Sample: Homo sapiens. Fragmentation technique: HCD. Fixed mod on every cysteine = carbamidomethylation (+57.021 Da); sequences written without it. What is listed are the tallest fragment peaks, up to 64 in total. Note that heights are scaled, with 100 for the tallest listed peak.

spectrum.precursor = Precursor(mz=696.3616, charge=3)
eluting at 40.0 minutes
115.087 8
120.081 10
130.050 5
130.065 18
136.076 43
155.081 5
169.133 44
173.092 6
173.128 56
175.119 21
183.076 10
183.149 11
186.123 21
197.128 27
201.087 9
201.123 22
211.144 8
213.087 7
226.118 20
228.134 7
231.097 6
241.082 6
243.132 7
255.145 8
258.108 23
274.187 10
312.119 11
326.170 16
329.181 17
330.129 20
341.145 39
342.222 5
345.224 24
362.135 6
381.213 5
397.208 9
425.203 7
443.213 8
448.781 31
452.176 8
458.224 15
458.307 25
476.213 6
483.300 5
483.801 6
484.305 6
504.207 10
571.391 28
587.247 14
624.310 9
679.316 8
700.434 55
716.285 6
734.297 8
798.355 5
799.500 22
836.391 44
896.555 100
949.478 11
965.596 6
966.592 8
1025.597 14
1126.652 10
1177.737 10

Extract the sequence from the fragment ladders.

In neutral form, the 3+ precursor at m/z 696.3616 has a mass of 2086.063 Da.

y series, C-terminal residue first, counted from water plus a proton (19.018):
y1 175.119: +156.101 = R
y2 274.187: +99.068 = V
y3 345.224: +71.037 = A
y4 458.307: +113.083 = L/I
y5 571.391: +113.084 = L/I
y6 700.434: +129.043 = E
y7 799.500: +99.066 = V
y8 896.555: +97.055 = P
y9 1025.597: +129.042 = E
y10 1126.652: +101.055 = T
Gap from the last y ion to MH+: 960.42 = a gap (residues unknown)

b series (read from the N-terminus; start 1.007, a proton):
b2 201.123: +200.116 = a gap that may be L/I + S, or T + V (this step gives no order)
b3 329.181: +128.058 = Q
b4 458.224: +129.043 = E
b 798.355: +340.131 = a gap (residues unknown)

Joining the ladders at b 798.355 and y 1126.652: 163.07 = Y

What the steps support is <gap 200.116>QE<gap 340.131>YTEPVELLAVR; they leave the rest open. L stands for leucine or isoleucine, which have the same mass.

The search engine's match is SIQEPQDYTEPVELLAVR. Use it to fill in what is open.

Gap 200.116 -> SI (200.116)
Gap 340.131 -> PQD (340.138)
The whole peptide comes to 2086.058 Da, against 2086.063 measured.

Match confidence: 0.99
Fragment annotation: {"y1": 175.119, "y2": 274.187, "y3": 345.224, "y4": 458.307, "y5": 571.391, "y6": 700.434, "y7": 799.500, "y8": 896.555, "y8 2+": 448.781, "y9": 1025.597, "y10": 1126.652, "b2": 201.123, "b3": 329.181, "b4": 458.224, "b7": 798.355, "a2": 173.128, "int PV-CO": 169.133, "int PV": 197.128, "int TE-H2O": 213.087, "int PQ": 226.118, "int TE": 231.097, "int EL": 243.132, "int QE": 258.108, "int EPV": 326.170, "int PQD": 341.145, "int PQDY": 504.207, "int PQDYTE": 734.297, "immonium Y": 136.076}